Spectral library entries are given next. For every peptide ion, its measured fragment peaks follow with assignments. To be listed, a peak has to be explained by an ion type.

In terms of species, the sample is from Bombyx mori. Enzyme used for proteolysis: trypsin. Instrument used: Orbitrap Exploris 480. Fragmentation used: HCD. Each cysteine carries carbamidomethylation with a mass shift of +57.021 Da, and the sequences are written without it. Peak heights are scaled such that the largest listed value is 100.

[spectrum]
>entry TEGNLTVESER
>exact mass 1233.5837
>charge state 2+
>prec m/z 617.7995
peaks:
productMz = 158.095 | intensity = 3 | id = y1-NH3
productMz = 159.077 | intensity = 4 | id = int(EG-CO)
productMz = 172.072 | intensity = 8 | id = int(GN)
productMz = 175.119 | intensity = 25 | id = y1
productMz = 187.072 | intensity = 3 | id = int(EG)
productMz = 203.103 | intensity = 82 | id = a2
productMz = 213.088 | intensity = 9 | id = b2-H2O
productMz = 231.098 | intensity = 51 | id = b2
productMz = 270.109 | intensity = 5 | id = b3-H2O
productMz = 283.105 | intensity = 5 | id = int(EGN-H2O)
productMz = 285.157 | intensity = 4 | id = int(GNL)
productMz = 288.119 | intensity = 11 | id = b3
productMz = 301.115 | intensity = 5 | id = int(EGN)
productMz = 374.168 | intensity = 5 | id = y3-NH3
productMz = 384.153 | intensity = 3 | id = b4-H2O
productMz = 385.137 | intensity = 6 | id = b4-NH3
productMz = 391.195 | intensity = 18 | id = y3
productMz = 402.163 | intensity = 11 | id = b4
productMz = 497.239 | intensity = 4 | id = b5-H2O
productMz = 520.238 | intensity = 26 | id = y4
productMz = 702.343 | intensity = 4 | id = y6-H2O
productMz = 720.354 | intensity = 95 | id = y6
productMz = 815.430 | intensity = 4 | id = y7-H2O
productMz = 833.439 | intensity = 34 | id = y7
productMz = 947.482 | intensity = 18 | id = y8
productMz = 986.490 | intensity = 4 | id = y9-H2O
productMz = 987.479 | intensity = 15 | id = y9-NH3
productMz = 1004.503 | intensity = 100 | id = y9
productMz = 1133.548 | intensity = 4 | id = y10
Certainty: 99%

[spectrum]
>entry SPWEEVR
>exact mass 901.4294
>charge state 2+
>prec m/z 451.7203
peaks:
productMz = 102.055 | intensity = 13 | id = immonium E
productMz = 112.087 | intensity = 3 | id = immonium R-NH3
productMz = 157.097 | intensity = 49 | id = a2
productMz = 158.092 | intensity = 8 | id = y1-NH3
productMz = 159.092 | intensity = 34 | id = immonium W
productMz = 175.119 | intensity = 43 | id = y1
productMz = 185.092 | intensity = 17 | id = b2
productMz = 256.144 | intensity = 10 | id = int(PW-CO)
productMz = 257.162 | intensity = 4 | id = y2-NH3
productMz = 274.188 | intensity = 29 | id = y2
productMz = 284.139 | intensity = 8 | id = int(PW)
productMz = 351.167 | intensity = 8 | id = y5-NH3++
productMz = 371.173 | intensity = 3 | id = b3
productMz = 403.231 | intensity = 16 | id = y3
productMz = 408.207 | intensity = 30 | id = y6++
productMz = 445.173 | intensity = 3 | id = int(WEE)
productMz = 514.263 | intensity = 7 | id = y4-H2O
productMz = 532.272 | intensity = 55 | id = y4
productMz = 701.327 | intensity = 4 | id = y5-NH3
productMz = 718.353 | intensity = 100 | id = y5
productMz = 815.408 | intensity = 7 | id = y6
Certainty: 90%

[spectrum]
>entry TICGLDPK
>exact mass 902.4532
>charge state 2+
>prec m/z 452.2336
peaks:
productMz = 129.102 | intensity = 29 | id = y1-H2O
productMz = 130.086 | intensity = 14 | id = y1-NH3
productMz = 133.043 | intensity = 20 | id = immonium C(cam)
productMz = 147.113 | intensity = 26 | id = y1
productMz = 187.144 | intensity = 100 | id = a2
productMz = 197.129 | intensity = 16 | id = b2-H2O
productMz = 215.140 | intensity = 8 | id = b2
productMz = 226.155 | intensity = 12 | id = y2-H2O
productMz = 244.166 | intensity = 77 | id = y2
productMz = 529.292 | intensity = 7 | id = y5
productMz = 689.328 | intensity = 20 | id = y6
Certainty: 98%

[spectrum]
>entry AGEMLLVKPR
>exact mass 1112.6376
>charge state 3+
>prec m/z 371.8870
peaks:
productMz = 129.066 | intensity = 25 | id = b2
productMz = 158.093 | intensity = 11 | id = y1-NH3
productMz = 175.119 | intensity = 56 | id = y1
productMz = 255.145 | intensity = 13 | id = y2-NH3
productMz = 272.172 | intensity = 35 | id = y2
productMz = 306.714 | intensity = 17 | id = y5++
productMz = 318.113 | intensity = 32 | id = int(GEM)
productMz = 363.256 | intensity = 20 | id = y6++
productMz = 400.268 | intensity = 39 | id = y3
productMz = 428.776 | intensity = 11 | id = y7++
productMz = 431.195 | intensity = 7 | id = int(GEML)
productMz = 499.337 | intensity = 85 | id = y4
productMz = 521.811 | intensity = 9 | id = y9++
productMz = 612.421 | intensity = 100 | id = y5
productMz = 725.505 | intensity = 57 | id = y6
productMz = 856.547 | intensity = 22 | id = y7
Certainty: 99%

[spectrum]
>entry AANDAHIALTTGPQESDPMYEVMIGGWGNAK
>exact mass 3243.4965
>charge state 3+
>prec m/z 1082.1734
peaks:
productMz = 226.119 | intensity = 23 | id = int(PQ)
productMz = 229.100 | intensity = 22 | id = int(PM)
productMz = 283.141 | intensity = 10 | id = int(GPQ)
productMz = 293.114 | intensity = 11 | id = int(YE)
productMz = 332.194 | intensity = 10 | id = y3
productMz = 355.164 | intensity = 15 | id = int(PQE)
productMz = 384.189 | intensity = 6 | id = int(TGPQ)
productMz = 389.216 | intensity = 30 | id = y4
productMz = 392.168 | intensity = 18 | id = int(PMY)
productMz = 412.184 | intensity = 8 | id = int(GPQE)
productMz = 521.208 | intensity = 27 | id = int(PMYE)
productMz = 552.253 | intensity = 8 | id = a6
productMz = 557.221 | intensity = 16 | id = int(PQESD)
productMz = 575.295 | intensity = 13 | id = y5
productMz = 580.249 | intensity = 27 | id = b6
productMz = 620.276 | intensity = 15 | id = int(PMYEV)
productMz = 632.318 | intensity = 25 | id = y6
productMz = 665.341 | intensity = 8 | id = a7
productMz = 689.339 | intensity = 100 | id = y7
productMz = 693.334 | intensity = 43 | id = b7
productMz = 751.315 | intensity = 10 | id = int(PMYEVM)
productMz = 764.372 | intensity = 37 | id = b8
productMz = 776.871 | intensity = 8 | id = y14++
productMz = 802.424 | intensity = 44 | id = y8
productMz = 877.456 | intensity = 47 | id = b9
productMz = 933.466 | intensity = 57 | id = y9
productMz = 960.496 | intensity = 15 | id = b10-H2O
productMz = 978.502 | intensity = 20 | id = b10
productMz = 1032.535 | intensity = 32 | id = y10
productMz = 1061.546 | intensity = 16 | id = b11-H2O
productMz = 1079.552 | intensity = 11 | id = b11
productMz = 1118.563 | intensity = 18 | id = b12-H2O
productMz = 1136.573 | intensity = 21 | id = b12
productMz = 1161.577 | intensity = 34 | id = y11
productMz = 1324.640 | intensity = 26 | id = y12
productMz = 1361.690 | intensity = 7 | id = b14
productMz = 1490.727 | intensity = 8 | id = b15
productMz = 1552.735 | intensity = 54 | id = y14
productMz = 1667.763 | intensity = 9 | id = y15
productMz = 1675.768 | intensity = 6 | id = b17-NH3
productMz = 1692.795 | intensity = 38 | id = b17
productMz = 1754.801 | intensity = 9 | id = y16
Certainty: 99%